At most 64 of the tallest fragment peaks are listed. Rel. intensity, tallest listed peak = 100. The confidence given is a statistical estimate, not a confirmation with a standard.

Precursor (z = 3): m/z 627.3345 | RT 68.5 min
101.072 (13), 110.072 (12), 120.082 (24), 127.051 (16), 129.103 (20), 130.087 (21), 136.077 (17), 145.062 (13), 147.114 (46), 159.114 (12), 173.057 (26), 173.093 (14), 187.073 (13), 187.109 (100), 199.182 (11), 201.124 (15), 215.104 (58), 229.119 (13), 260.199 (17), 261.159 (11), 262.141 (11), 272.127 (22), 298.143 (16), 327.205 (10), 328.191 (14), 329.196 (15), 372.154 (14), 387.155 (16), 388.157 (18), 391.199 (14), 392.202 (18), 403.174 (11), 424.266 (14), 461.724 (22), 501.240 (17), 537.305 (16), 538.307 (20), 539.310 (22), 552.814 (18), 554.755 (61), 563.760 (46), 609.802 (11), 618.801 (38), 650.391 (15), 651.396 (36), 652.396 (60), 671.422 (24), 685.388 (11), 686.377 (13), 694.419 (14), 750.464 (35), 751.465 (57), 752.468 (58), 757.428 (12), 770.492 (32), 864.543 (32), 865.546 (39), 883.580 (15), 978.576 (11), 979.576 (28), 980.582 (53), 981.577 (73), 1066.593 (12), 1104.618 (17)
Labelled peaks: 147.114 y1 +K, 262.141 y2 +D, 686.377 y6, 1104.618 y10, 552.814 y10++, 215.104 b2 +DV, 129.103 y1-H2O, 130.087 y1-NH3, 298.143 b3-H2O, 187.109 a2, 328.191 int N[Deamidated]VI, 110.072 H immonium, 120.082 F immonium
Proposed peptide: DVTAIFEPLHAPN[Deamidated]VIDK, 70%

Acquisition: The sample material stems from Saccharomyces cerevisiae. Conditions of this sample: material: mitochondria; genotype: fmp40 deletion; method: Orbitrap Exploris 480, DDA positive mode. Cleavage enzyme: trypsin. Frag. method: HCD.